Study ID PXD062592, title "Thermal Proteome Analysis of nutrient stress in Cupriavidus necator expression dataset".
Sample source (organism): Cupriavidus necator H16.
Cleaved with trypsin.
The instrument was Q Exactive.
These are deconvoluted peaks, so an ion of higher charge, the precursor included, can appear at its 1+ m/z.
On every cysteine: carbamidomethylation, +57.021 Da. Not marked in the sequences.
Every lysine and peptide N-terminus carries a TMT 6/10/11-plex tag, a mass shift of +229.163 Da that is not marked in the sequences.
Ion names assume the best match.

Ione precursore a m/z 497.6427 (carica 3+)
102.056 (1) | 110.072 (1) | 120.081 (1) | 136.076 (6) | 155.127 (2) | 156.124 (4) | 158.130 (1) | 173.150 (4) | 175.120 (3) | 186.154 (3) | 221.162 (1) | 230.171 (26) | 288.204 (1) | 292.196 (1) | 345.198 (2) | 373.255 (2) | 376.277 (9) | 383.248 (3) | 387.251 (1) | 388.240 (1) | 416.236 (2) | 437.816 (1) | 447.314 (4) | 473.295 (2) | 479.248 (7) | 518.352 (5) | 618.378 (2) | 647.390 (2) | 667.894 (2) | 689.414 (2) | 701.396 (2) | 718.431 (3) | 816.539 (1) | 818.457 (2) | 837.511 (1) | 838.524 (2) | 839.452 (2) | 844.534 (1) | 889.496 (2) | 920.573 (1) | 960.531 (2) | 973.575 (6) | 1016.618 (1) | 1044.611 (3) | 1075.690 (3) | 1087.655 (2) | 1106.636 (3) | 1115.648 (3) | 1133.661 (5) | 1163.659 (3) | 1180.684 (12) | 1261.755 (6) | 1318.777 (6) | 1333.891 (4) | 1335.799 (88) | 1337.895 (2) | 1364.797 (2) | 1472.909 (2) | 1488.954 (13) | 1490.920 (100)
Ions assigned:
376.277: y1 +K
447.314: y2 +A
518.352: y3 +A
647.390: y4 +E
718.431: y5 +A
1075.690: y6 +K
416.236: b2 +GE
387.251: b3 2+ +K
844.534: b4 +A
973.575: b5 +E
1044.611: b6 +A
1115.648: b7 +A
388.240: a2
816.539: a4
1016.618: a6
1087.655: a7
1490.920: p
102.056: imm E
230.171: tag ion
Putative peptide: GEKAEAAK [good]
Mods: only the fixed ones
Mass error: -0.7 ppm
Share of listed intensity explained: 45%
Bond coverage: 6 of 7
Precursor neutral mass: 1489.906 Da
Specificity: one end was not made by the enzyme